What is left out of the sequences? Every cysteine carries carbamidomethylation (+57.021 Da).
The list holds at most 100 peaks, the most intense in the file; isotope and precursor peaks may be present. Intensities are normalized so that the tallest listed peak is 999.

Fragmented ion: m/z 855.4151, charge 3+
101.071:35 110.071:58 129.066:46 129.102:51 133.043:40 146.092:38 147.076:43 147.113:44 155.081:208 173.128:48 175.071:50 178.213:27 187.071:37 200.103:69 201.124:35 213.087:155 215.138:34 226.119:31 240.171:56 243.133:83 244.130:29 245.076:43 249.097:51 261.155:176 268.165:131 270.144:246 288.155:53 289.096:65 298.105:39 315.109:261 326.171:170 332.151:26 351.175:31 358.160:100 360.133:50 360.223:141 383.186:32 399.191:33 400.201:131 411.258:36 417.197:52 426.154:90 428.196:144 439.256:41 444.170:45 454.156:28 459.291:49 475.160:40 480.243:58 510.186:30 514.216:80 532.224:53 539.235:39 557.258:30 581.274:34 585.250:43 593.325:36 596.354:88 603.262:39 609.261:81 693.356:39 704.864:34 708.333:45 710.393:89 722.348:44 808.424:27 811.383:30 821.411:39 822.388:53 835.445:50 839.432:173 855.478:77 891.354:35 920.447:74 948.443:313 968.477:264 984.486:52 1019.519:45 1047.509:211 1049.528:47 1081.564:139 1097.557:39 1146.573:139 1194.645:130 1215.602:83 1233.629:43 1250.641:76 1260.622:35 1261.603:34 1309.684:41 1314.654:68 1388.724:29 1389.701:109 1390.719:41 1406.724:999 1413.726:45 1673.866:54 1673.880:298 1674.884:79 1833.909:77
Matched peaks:
101.071: imm(Q)
110.071: imm(H)
129.102: y1-H2O
133.043: imm(C(cam))
147.076: a2
147.113: y1
155.081: int. PG
173.128: int. SI-CO
175.071: b2
187.071: int. DA
200.103: int. AQ
201.124: int. SI
213.087: int. PD
215.138: int. IE-CO
243.133: int. IE
244.130: y2-NH3
245.076: int. ED
261.155: y2
268.165: int. PGL
270.144: b3-H2O
288.155: b3
289.096: int. QC
315.109: int. CPG
326.171: int. LPD
351.175: int. NHV
358.160: int. IED
360.133: int. AQC
360.223: y3
399.191: b4-H2O
417.197: b4
428.196: int. CPGL
439.256: int. LPDL
444.170: int. EDAQ
459.291: y4
475.160: int. DAQC
480.243: int. PGLPD
514.216: b5-H2O
532.224: b5
585.250: b6-H2O
593.325: int. PGLPDL
596.354: y5
603.262: b6
710.393: y6
839.432: y7
891.354: b8
968.477: y8
1081.564: y9
1194.645: y10
1388.724: y12-H2O
1389.701: y12-NH3
1406.724: y12
1673.880: y15
1674.884: y15 13C
1833.909: y16
Top candidate: SSIEDAQCPGLPDLIEENHVVNK
Estimated probability: 99%
PTMs: only the fixed ones; Formula: C108H174N30O40S; Theoretical neutral mass: 2563.2224 Da; Precursor mass error: +0.4 ppm; Order not fixed by the main ion series: P9-L11, P12-D13

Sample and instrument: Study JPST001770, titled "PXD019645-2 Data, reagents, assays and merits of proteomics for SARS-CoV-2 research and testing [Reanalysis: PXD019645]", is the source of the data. Proteins were subjected to digestion with trypsin. Data were collected on Orbitrap Fusion Lumos.